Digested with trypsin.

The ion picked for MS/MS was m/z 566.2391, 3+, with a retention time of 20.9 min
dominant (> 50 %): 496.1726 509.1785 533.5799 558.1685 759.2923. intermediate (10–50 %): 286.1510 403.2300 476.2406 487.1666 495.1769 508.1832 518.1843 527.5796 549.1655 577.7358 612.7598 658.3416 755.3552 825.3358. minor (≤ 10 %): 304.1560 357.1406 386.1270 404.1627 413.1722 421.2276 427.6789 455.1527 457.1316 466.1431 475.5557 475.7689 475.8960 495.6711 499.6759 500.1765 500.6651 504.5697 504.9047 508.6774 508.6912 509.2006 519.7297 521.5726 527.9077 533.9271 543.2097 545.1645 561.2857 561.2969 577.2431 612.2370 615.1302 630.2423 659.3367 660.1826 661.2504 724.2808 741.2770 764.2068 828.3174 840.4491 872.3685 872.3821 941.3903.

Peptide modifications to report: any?
Yes, list phosphorylation on S10.

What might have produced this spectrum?
SSGHSSSELS(ph)PDAVEK (prob. 99%)

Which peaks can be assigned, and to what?
p-H3PO4(3+): 533.5799
b_8: 759.2923
y_6: 658.3416
y_7: 825.3358
b_13-H3PO4(2+): 612.7598
b_8-H2O: 741.2770
b_7: 630.2423
y_5: 561.2857
b_12-H3PO4(2+): 577.2431
b_6: 543.2097
b_7-H2O: 612.2370
b_9: 872.3685
y_7-H2O(2+): 404.1627
b_9-H2O(2+): 427.6789
b_11-H3PO4(2+): 519.7297
y_8-H3PO4: 840.4491
y_7(2+): 413.1722
b_10-H3PO4: 941.3903

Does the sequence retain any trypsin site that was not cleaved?
Missed cleavages: none.

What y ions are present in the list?
y5, y6 and y7.

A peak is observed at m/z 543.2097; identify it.
mz=543.2097; ion=b_6; description=the first 6 residues (SSGHSS), charge 1+

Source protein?
Serine/arginine repetitive matrix protein 2 (SRRM2, Q9UQ35), residues 1378 to 1393.